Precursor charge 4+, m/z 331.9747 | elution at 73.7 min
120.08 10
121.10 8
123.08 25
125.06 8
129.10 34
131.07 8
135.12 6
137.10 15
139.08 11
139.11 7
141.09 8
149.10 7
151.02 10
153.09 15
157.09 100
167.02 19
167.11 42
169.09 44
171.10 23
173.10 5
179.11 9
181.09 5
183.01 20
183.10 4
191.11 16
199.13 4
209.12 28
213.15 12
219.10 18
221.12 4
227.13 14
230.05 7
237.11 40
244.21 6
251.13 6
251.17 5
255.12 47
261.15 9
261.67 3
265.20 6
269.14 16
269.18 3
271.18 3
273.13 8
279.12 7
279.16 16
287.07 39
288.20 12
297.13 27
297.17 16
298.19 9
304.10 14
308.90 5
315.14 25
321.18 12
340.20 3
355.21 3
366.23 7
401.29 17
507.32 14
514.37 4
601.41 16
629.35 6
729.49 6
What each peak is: 288.20 -> y2, 401.29 -> y3, 514.37 -> y4, 601.41 -> y5, 355.21 -> b3, 271.18 -> b7+++
Peptide: RPTKLKSLIRL
Confidence: 45%
Alternative assignments: RPTKLKSLLRL (45%)

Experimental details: The sample is from Homo sapiens. Conditions of this sample: material: lung tumor tissue; clinical group: non-small cell lung carcinoma; extract: MHC class I immunoprecipitation (W6/32), eluted peptides. The experiment did not involve protease digestion of the sample. Mass spectrometer: orbitrap.